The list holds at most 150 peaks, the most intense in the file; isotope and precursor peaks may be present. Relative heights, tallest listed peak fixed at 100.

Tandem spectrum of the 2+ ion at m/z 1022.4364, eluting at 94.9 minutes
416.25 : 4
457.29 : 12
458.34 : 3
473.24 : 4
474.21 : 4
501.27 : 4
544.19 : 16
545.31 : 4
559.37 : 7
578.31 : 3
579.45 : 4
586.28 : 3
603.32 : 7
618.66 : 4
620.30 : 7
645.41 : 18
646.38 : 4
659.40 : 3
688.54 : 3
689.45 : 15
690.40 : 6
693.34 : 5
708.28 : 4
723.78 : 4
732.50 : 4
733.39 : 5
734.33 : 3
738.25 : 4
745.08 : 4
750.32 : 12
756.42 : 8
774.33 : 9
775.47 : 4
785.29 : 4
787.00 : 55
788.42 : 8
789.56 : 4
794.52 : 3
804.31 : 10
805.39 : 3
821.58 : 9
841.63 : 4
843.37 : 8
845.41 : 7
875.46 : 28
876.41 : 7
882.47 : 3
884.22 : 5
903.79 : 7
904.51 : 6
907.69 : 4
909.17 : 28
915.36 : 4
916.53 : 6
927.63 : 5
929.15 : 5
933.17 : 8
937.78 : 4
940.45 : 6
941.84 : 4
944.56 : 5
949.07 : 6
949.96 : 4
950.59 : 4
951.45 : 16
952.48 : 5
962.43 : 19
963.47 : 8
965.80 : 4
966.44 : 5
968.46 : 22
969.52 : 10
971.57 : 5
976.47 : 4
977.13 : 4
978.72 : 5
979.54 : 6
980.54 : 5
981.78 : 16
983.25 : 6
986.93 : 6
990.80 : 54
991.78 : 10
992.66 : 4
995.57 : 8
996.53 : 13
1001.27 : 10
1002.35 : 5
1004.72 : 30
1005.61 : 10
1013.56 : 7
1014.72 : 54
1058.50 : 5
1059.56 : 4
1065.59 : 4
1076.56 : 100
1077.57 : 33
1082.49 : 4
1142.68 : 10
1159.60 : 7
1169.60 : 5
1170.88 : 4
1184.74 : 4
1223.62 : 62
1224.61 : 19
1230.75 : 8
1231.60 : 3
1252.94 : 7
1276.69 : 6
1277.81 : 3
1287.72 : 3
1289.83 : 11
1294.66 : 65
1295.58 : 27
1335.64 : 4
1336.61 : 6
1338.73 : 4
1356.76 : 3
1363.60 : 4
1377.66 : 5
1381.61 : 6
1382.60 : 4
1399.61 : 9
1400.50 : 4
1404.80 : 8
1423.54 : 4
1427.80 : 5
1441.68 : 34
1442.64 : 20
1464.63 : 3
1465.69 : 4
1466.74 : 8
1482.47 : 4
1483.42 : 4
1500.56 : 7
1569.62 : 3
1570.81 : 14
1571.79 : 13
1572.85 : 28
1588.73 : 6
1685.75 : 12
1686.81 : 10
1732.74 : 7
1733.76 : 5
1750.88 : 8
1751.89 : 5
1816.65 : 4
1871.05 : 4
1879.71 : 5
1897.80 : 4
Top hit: LNMDEFAM(ox)GGSTETSYFK
Match confidence: 99%
Protein: Glutamyl-tRNA(Gln) amidotransferase subunit A (gatA, A6QIC8)
Taxon: Staphylococcus aureus
Order taken from the database: L1-N2, T14-S15
Fragment matches: 1076.56 -> y10, 1294.66 -> y12, 1223.62 -> y11, 1441.68 -> y13, 1077.57 -> y10 iso1, 909.17 -> y16(2+), 875.46 -> y7, 1295.58 -> y12 iso1, 968.46 -> b8, 1442.64 -> y13 iso1, 962.43 -> y8, 1224.61 -> y11 iso1, 645.41 -> y5, 951.45 -> b8-NH3, 1570.81 -> y14, 1571.79 -> y14 iso1, 1685.75 -> y15, 457.29 -> y3, 750.32 -> b6, 804.31 -> b7-NH3, 1686.81 -> y15 iso1, 969.52 -> b8 iso1, 774.33 -> y6, 1399.61 -> b13, 821.58 -> b7, 843.37 -> y15(2+), 1750.88 -> b16, 756.42 -> y6-H2O, 963.47 -> y8 iso1, 1732.74 -> b16-H2O, 876.41 -> y7 iso1, 603.32 -> b5, 1381.61 -> b13-H2O, 940.45 -> a8, 1276.69 -> y12-H2O, 733.39 -> b6-NH3, 1058.50 -> y10-H2O, 1169.60 -> b11, 952.48 -> b8-NH3 iso1, 1751.89 -> b16 iso1, 944.56 -> y8-H2O, 1082.49 -> b10, 474.21 -> b4, 775.47 -> y6 iso1, 646.38 -> y5 iso1, 1897.80 -> b17, 1400.50 -> b13 iso1, 805.39 -> b7-NH3 iso1, 458.34 -> y3 iso1, 586.28 -> b5-NH3, 1569.62 -> b15-H2O, 1277.81 -> y12-H2O iso1, 734.33 -> b6-NH3 iso1

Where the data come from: The sample originates from Staphylococcus aureus subsp. aureus str. Newman. The sample: strain: Newman; material: cells; medium: chemically defined medium without methionine; treatment: methionine addition after methionine deprivation; dose: 10 mM methionine; time: 60 min after methionine addition; method: Orbitrap Elite, label-free. The proteins underwent trypsin digestion. Precursors were fragmented using CID. Fragment masses are of low resolution, good to about 0.5 m/z.